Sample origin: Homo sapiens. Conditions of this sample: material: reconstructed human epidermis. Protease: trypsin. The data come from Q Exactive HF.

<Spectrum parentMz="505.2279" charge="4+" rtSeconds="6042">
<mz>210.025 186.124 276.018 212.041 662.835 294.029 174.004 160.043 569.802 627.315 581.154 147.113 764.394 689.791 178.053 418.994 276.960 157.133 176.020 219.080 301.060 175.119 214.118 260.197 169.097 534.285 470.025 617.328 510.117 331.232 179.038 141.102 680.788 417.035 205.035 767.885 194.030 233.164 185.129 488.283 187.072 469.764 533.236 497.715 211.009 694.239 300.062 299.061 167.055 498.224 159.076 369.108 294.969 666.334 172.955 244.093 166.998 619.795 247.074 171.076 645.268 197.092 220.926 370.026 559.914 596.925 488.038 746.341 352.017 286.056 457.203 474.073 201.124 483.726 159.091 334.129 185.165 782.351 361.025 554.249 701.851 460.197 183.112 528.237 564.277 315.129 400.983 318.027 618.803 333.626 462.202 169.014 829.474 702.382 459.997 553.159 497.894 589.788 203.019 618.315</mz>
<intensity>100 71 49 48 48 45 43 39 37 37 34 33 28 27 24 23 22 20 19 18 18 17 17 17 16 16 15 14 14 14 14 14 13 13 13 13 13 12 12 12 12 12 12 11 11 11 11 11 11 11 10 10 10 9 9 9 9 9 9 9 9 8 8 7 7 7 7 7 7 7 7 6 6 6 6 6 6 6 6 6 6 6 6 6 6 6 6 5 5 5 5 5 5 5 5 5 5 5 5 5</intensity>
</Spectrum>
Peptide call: NVQDAIADAEQRGEHALK with an iron(III) ion in place of three protons (+52.911 Da) (unlocalised)
How sure: 90%
From protein: Keratin, type II cytoskeletal 2 epidermal (KRT2, P35908)
Marked peaks:
ion	m/z
y1	147.113
a2	186.124
b2-NH3	197.092
b2	214.118
y2	260.197
y3	331.232
y8^2+	469.764
b4	510.117
y9^2+	534.285
a5	553.159
y10^2+	569.802
b5	581.154
y11-H2O^2+	618.315
y11-NH3^2+	618.803
y11^2+	627.315
y12^2+	662.835
b6	694.239